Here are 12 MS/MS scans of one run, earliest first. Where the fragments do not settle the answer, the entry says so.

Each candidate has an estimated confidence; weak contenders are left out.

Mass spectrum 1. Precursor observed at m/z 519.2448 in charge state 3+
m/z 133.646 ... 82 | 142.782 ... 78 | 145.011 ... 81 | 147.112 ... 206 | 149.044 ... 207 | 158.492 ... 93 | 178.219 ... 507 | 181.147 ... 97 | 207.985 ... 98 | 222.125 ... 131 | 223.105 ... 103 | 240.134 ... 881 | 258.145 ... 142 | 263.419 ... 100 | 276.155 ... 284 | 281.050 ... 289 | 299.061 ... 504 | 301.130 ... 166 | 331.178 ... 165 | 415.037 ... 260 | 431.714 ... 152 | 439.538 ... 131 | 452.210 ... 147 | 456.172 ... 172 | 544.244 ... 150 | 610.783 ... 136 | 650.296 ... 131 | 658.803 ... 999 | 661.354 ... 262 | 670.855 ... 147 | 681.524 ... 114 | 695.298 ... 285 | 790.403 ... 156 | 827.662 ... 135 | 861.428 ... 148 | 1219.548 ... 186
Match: [Glu->pyro-Glu]-EKPDQDAEGKAEEK - 0.75
Observed mass: 1554.713 Da
Peak identities: 147.112 -> y1, 276.155 -> y2, 661.354 -> y6, 331.178 -> y6++, 790.403 -> y7, 861.428 -> y8, 1219.548 -> y11, 658.803 -> y12++, 439.538 -> y12+++, 240.134 -> b2, 452.210 -> b4, 695.298 -> b6, 258.145 -> y2-H2O, 544.244 -> y10-NH3++, 650.296 -> y12-NH3++, 222.125 -> b2-H2O, 223.105 -> b2-NH3, 456.172 -> internal PDQD

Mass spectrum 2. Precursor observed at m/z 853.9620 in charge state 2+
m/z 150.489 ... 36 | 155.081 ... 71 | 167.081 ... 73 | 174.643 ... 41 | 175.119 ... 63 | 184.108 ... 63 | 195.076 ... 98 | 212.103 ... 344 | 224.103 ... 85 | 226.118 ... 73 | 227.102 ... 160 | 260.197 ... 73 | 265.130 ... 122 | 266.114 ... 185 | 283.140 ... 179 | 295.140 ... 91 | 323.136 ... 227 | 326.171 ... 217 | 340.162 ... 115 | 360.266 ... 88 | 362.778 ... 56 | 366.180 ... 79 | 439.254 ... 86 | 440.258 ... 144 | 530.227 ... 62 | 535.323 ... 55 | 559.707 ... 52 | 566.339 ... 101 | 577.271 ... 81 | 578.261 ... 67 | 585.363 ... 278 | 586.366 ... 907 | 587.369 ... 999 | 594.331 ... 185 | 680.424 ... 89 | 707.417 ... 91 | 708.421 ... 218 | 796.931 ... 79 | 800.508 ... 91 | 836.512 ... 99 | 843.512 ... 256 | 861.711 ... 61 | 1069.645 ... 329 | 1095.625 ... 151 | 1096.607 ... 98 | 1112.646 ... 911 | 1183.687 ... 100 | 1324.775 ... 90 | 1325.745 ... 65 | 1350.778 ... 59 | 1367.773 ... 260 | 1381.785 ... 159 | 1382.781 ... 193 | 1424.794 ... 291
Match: NPAGPSAPATPR[Deamidated]TSLLR - 0.90
Chemical formula: C73H123N23O24; Bonds covered: 8 of 16; Species: Homo sapiens; Observed mass: 1705.909 Da
Peak identities: 175.119 -> y1, 843.512 -> y7, 1112.646 -> y10, 1183.687 -> y11, 1367.773 -> y13, 1424.794 -> y14, 796.931 -> y16++, 212.103 -> b2, 283.140 -> b3, 340.162 -> b4, 1095.625 -> y10-NH3, 195.076 -> b2-NH3, 265.130 -> b3-H2O, 266.114 -> b3-NH3, 323.136 -> b4-NH3, 577.271 -> b7-H2O, 578.261 -> b7-NH3, 184.108 -> a2, 226.118 -> internal PAG

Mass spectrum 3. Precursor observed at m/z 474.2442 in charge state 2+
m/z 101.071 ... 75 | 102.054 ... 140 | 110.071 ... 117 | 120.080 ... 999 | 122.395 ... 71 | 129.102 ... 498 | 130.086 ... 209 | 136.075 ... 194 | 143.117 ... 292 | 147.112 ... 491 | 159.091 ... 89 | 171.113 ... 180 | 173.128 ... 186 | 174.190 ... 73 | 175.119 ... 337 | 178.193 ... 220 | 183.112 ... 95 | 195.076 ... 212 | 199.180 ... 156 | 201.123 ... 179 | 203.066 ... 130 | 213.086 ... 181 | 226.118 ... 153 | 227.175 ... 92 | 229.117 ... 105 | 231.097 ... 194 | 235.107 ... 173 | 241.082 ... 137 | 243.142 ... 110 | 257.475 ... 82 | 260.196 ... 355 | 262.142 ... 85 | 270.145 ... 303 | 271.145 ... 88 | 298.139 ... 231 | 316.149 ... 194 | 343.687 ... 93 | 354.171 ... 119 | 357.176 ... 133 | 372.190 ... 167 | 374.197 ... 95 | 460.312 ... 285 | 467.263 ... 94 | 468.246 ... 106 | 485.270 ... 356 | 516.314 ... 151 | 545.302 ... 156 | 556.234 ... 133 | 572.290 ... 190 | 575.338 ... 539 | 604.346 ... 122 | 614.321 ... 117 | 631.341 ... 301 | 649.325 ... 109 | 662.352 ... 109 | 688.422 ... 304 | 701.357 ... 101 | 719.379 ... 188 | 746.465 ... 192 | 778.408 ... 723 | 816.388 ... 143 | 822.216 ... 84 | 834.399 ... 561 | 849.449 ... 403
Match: KNELFSN[Ammonia-loss]L - 0.75
Observed mass: 946.474 Da
Peak identities: 229.117 -> y2, 316.149 -> y3, 243.142 -> b2, 372.190 -> b3, 485.270 -> b4, 719.379 -> b6, 816.388 -> b7, 298.139 -> y3-H2O, 226.118 -> b2-NH3, 354.171 -> b3-H2O, 467.263 -> b4-H2O, 468.246 -> b4-NH3, 614.321 -> b5-H2O, 701.357 -> b6-H2O, 357.176 -> internal NEL, 102.054 -> immonium E, 120.080 -> immonium F

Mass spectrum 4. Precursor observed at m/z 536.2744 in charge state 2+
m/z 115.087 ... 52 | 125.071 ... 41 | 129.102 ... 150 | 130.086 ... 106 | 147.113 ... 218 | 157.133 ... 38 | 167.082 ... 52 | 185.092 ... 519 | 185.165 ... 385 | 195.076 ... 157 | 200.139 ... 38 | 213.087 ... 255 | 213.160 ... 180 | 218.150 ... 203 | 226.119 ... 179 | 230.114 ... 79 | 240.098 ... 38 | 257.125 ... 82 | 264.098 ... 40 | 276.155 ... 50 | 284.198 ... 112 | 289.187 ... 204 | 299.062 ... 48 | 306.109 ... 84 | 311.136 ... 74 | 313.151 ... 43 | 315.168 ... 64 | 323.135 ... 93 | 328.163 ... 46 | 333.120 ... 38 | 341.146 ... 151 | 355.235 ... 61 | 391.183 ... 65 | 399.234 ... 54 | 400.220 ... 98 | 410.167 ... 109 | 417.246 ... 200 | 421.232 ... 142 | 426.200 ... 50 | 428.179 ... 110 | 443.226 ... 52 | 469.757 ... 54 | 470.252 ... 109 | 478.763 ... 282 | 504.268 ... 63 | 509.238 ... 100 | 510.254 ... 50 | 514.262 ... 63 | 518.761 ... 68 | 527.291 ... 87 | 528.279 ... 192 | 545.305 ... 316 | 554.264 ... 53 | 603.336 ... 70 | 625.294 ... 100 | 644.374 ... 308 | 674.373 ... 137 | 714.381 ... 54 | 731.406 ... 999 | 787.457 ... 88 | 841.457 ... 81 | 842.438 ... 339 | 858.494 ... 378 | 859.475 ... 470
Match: DPQSVQQAAK - 0.99
Chemical formula: C44H74N14O17; Bonds covered: 9 of 9; Species: Homo sapiens; Observed mass: 1070.534 Da
Peak identities: 147.113 -> y1, 218.150 -> y2, 289.187 -> y3, 417.246 -> y4, 545.305 -> y5, 644.374 -> y6, 731.406 -> y7, 478.763 -> y9++, 213.087 -> b2, 341.146 -> b3, 428.179 -> b4, 129.102 -> y1-H2O, 130.086 -> y1-NH3, 200.139 -> y2-H2O, 399.234 -> y4-H2O, 400.220 -> y4-NH3, 528.279 -> y5-NH3, 714.381 -> y7-NH3, 841.457 -> y8-H2O, 842.438 -> y8-NH3, 421.232 -> y8-H2O++, 469.757 -> y9-H2O++, 470.252 -> y9-NH3++, 195.076 -> b2-H2O, 323.135 -> b3-H2O, 410.167 -> b4-H2O, 509.238 -> b5-H2O, 185.092 -> a2, 313.151 -> a3, 226.119 -> internal PQ, 257.125 -> internal QQ, 315.168 -> internal QSV, 328.163 -> internal QQA, 443.226 -> internal QSVQ

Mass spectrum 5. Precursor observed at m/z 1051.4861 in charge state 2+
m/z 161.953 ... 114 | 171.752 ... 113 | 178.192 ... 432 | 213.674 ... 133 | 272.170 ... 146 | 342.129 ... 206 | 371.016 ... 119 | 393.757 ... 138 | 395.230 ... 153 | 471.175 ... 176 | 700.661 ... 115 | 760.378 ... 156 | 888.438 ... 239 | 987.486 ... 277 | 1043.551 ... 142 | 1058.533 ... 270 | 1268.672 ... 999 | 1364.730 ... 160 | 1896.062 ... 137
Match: MMPDEETPLAVQAC[Carbamidomethyl]GLSPR - 0.90
Chemical formula: C87H144N24O30S3; Bonds covered: 6 of 18; Species: Homo sapiens; Observed mass: 2100.958 Da
Peak identities: 272.170 -> y2, 760.378 -> y7, 888.438 -> y8, 987.486 -> y9, 1058.533 -> y10, 1268.672 -> y12, 342.129 -> b3-H2O

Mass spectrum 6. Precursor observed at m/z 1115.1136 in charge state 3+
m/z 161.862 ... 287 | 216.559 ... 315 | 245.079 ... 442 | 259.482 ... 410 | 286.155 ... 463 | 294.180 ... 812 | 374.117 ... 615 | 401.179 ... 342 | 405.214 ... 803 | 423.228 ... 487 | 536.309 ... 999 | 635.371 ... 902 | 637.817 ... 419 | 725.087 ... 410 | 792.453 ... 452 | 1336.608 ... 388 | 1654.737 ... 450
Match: VWDEEIDDDDDDNC[Carbamidomethyl]NN[Deamidated]DEDEVRVIEFK - 0.20 / VWDEEIDDDDDDNC[Carbamidomethyl]N[Deamidated]NDEDEVRVIEFK - 0.20 / VWDEEIDDDDDDN[Deamidated]C[Carbamidomethyl]NNDEDEVRVIEFK - 0.20
Observed mass: 3342.319 Da
Peak identities for the leading candidate: 294.180 -> y2, 423.228 -> y3, 536.309 -> y4, 635.371 -> y5, 286.155 -> b2, 401.179 -> b3, 405.214 -> y3-H2O, 374.117 -> internal DEE

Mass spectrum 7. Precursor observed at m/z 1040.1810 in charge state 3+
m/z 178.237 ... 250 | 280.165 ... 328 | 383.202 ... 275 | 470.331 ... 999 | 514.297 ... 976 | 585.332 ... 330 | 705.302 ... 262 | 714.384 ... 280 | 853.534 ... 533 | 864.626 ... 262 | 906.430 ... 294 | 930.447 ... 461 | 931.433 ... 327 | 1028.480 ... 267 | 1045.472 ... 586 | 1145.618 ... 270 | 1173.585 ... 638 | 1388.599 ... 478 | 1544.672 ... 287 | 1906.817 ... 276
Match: N[Deamidated]SREYVRPGLPVTFIDEVDSEEAPQAAK - 0.90
Chemical formula: C136H212N36O48; Bonds covered: 8 of 27; Species: Homo sapiens; Observed mass: 3117.521 Da
Peak identities: 514.297 -> y5, 585.332 -> y6, 714.384 -> y7, 930.447 -> y9, 1045.472 -> y10, 1388.599 -> y13, 906.430 -> b7, 1173.585 -> b10

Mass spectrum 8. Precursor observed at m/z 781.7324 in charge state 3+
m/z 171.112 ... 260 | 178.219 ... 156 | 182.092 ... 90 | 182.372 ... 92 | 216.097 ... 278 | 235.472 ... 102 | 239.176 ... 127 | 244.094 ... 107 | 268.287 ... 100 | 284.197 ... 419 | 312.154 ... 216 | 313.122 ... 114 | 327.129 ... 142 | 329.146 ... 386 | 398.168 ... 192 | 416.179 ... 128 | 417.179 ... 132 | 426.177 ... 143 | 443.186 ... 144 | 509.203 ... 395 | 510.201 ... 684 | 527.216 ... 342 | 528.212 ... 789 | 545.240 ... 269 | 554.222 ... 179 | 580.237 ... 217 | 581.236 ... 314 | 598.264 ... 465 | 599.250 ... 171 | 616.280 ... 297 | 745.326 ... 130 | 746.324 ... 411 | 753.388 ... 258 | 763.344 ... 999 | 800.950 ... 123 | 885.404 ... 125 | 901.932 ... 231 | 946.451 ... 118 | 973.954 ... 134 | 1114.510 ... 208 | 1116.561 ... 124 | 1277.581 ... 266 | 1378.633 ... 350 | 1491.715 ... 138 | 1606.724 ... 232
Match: VALIGSPVDLTYTYD[Dehydrated]HLGDSPK - 0.30 / VALIGSPVDLTYT[Dehydrated]YDHLGDSPK - 0.10
Same sequence; the site is what is uncertain.
Observed mass: 2342.175 Da
Peak identities for the leading candidate: 753.388 -> y7, 1114.510 -> y10, 1277.581 -> y11, 1378.633 -> y12, 1491.715 -> y13, 1606.724 -> y14, 901.932 -> y16++, 973.954 -> y18++, 171.112 -> b2, 284.197 -> b3, 312.154 -> internal PVD

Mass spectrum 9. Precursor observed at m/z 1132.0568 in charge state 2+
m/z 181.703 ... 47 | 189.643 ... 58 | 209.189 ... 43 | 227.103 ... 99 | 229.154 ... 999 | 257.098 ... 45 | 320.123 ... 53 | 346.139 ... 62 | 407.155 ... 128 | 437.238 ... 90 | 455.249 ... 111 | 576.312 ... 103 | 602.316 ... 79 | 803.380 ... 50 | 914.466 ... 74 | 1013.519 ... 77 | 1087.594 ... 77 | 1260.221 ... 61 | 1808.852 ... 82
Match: NALKQETEVELYNEFPEPI - 0.90
Chemical formula: C102H155N23O35; Bonds covered: 5 of 18; Species: Homo sapiens; Observed mass: 2262.099 Da
Peak identities: 229.154 -> y2, 455.249 -> y4, 602.316 -> y5, 914.466 -> b8, 1013.519 -> b9, 1808.852 -> b15, 437.238 -> y4-H2O, 227.103 -> internal PE, 407.155 -> internal YNE

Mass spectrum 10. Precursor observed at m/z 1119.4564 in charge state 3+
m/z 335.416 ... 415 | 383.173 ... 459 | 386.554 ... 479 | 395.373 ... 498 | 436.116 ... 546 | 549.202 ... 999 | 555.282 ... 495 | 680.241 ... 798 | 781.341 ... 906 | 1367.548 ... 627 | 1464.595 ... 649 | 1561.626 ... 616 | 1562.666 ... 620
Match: C[Pyro-carbamidomethyl]EYLMELM[Oxidation]TPAAC[Carbamidomethyl]PEPPPEAPTEDDHDEL - 0.35
Observed mass: 3355.347 Da
Peak identities: 1367.548 -> y12, 1464.595 -> y13, 781.341 -> y14++, 436.116 -> b3, 549.202 -> b4, 680.241 -> b5

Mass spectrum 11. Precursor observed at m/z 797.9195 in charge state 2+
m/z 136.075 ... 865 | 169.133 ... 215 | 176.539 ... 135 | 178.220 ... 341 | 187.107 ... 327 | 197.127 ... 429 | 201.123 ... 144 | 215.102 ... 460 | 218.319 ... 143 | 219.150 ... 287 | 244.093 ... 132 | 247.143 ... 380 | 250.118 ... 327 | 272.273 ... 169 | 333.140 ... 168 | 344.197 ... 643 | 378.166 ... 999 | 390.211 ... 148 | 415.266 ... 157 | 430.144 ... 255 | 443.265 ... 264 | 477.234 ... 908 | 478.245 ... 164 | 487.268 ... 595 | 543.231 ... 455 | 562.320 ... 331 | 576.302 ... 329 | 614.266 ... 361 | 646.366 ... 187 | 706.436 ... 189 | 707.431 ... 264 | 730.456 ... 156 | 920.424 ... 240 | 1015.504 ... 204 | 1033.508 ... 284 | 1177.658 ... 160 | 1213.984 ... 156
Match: DVYVVTDQIPVFVT - 0.90
Chemical formula: C75H115N15O23; Bonds covered: 6 of 13; Species: Homo sapiens; Observed mass: 1593.824 Da
Peak identities: 562.320 -> y5, 215.102 -> b2, 378.166 -> b3, 477.234 -> b4, 576.302 -> b5, 920.424 -> b8, 1033.508 -> b9, 201.123 -> y2-H2O, 1015.504 -> b9-H2O, 187.107 -> a2, 169.133 -> internal PV-CO, 197.127 -> internal PV, 219.150 -> internal VF-CO, 244.093 -> internal DQ, 247.143 -> internal VF, 344.197 -> internal PVF, 443.265 -> internal PVFV, 136.075 -> immonium Y

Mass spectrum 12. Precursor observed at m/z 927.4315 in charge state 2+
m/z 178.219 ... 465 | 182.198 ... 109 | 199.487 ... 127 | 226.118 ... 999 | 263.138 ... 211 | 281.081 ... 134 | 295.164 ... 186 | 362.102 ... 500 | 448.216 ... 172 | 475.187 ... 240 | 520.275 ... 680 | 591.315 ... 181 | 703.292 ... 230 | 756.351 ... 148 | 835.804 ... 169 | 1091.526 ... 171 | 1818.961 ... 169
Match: DMDLVEVNEAFAPQYL - 0.90
Chemical formula: C83H124N18O28S; Bonds covered: 6 of 15; Species: Homo sapiens; Observed mass: 1852.848 Da
Peak identities: 295.164 -> y2, 520.275 -> y4, 591.315 -> y5, 362.102 -> b3, 475.187 -> b4, 703.292 -> b6, 226.118 -> internal PQ

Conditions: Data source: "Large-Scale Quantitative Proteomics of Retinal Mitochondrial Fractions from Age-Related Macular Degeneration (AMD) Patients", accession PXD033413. Organism of origin: Homo sapiens. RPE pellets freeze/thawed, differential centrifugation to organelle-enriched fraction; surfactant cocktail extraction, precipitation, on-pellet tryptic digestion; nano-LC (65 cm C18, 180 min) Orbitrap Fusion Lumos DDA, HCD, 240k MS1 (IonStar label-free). Sample details: material: retinal pigment epithelium, organelle-enriched fraction; clinical group: no AMD (Minnesota Grading System stage 1). Enzymatic digestion was performed using trypsin. The peptides were measured on Orbitrap Fusion Lumos.